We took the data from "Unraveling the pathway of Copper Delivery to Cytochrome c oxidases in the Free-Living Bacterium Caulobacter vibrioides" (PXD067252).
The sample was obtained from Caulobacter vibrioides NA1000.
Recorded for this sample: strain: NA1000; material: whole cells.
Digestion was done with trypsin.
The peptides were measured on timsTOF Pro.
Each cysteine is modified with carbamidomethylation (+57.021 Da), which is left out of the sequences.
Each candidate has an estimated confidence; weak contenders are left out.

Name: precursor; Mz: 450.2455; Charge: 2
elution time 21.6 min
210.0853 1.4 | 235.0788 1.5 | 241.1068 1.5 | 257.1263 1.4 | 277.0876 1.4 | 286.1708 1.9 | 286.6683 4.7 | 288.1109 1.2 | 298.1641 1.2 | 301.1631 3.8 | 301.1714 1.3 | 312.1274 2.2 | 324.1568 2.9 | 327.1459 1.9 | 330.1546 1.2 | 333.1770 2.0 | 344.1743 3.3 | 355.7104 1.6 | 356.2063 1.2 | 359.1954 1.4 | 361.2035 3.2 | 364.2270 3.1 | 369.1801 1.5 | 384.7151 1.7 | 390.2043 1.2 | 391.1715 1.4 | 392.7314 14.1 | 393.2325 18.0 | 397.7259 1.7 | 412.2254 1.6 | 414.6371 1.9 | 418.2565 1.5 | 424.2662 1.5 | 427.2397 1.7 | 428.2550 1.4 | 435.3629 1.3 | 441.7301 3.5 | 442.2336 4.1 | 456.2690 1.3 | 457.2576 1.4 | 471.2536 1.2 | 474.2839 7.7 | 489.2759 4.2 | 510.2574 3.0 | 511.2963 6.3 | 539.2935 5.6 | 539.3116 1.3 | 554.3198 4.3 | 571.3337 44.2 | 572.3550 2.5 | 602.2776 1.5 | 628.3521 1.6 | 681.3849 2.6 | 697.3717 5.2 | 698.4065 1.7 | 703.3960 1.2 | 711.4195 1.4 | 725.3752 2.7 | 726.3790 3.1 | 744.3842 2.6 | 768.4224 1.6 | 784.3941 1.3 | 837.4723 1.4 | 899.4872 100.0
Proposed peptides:
1. DGRPIWR (99%)
Mods: none | Molecular formula: C40H62N14O10 | Intensity explained: 66% | Cleavages seen: 6 of 6 | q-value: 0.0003 | Source protein: Nucleoside triphosphate pyrophosphatase (CC_0002, Q9AC58) | Precursor neutral mass: 898.476 Da
Peak labels: y2+ (361.20), y3+ (474.28), y4+ (571.33), y4++ (286.17), y5++ (364.23), y6++ (392.73), b5+ (539.29), b6+ (725.38), y2-NH3+ (344.17), y3-H2O+ (456.27), y3-NH3+ (457.26), y5-NH3++ (355.71), b3-NH3+ (312.13), a3+ (301.16), a5+ (511.30), p-NH3++ (441.73), p+ (899.49), GRPI internal (424.27)